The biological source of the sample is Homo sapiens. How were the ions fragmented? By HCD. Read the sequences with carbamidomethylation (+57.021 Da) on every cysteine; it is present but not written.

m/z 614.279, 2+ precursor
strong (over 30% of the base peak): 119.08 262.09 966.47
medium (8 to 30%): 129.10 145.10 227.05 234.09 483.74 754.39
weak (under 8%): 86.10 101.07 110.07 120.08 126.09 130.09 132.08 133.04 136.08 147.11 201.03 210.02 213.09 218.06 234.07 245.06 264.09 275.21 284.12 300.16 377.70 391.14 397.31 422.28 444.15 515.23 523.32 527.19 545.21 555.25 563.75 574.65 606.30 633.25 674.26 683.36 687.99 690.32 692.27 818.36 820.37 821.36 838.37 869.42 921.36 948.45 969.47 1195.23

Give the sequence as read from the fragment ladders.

The neutral mass of the precursor (m/z 614.279, 2+) is 1226.543 Da.

y ladder (C-terminus first), start = water + proton (19.018):
y1 147.11: +128.09 = K
y2 275.21: +128.10 = K
y3 422.28: +147.07 = F
y4 523.32: +101.04 = T
y5 683.36: +160.04 = C(+57.02)
y6 754.39: +71.03 = A
y7 869.42: +115.03 = D
y8 966.47: +97.05 = P
Delta (MH+ - last y): 261.08 = maybe C(+57.02) + T, or M(+15.99) + N; order not shown

For the b series, read from the N-terminus and start from a proton (1.007):
b2 262.09: +261.08 = maybe C(+57.02) + T, or M(+15.99) + N; order not shown
b 545.21: +283.12 = maybe P + W; order not shown

Partial sequence: <261.08>PDACTFKK.

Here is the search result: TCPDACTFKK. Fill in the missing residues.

261.08: TC(+57.02), 261.078 by calculation
Whole peptide: calculated 1226.542 Da, measured 1226.543.

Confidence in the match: near certain, 99%
Matched peaks: 120.08 imm(F); 129.10 y1-H2O; 130.09 y1-NH3; 133.04 imm(C(cam)); 147.11 y1; 213.09 internal PD; 234.09 a2; 262.09 b2; 275.21 y2; 284.12 internal PDA; 377.70 y6++; 422.28 y3; 444.15 internal CPDA; 483.74 y8++; 523.32 y4; 527.19 b5-H2O; 545.21 b5; 563.75 y9++; 683.36 y5; 692.27 internal PDACTF; 754.39 y6; 869.42 y7; 948.45 y8-H2O; 966.47 y8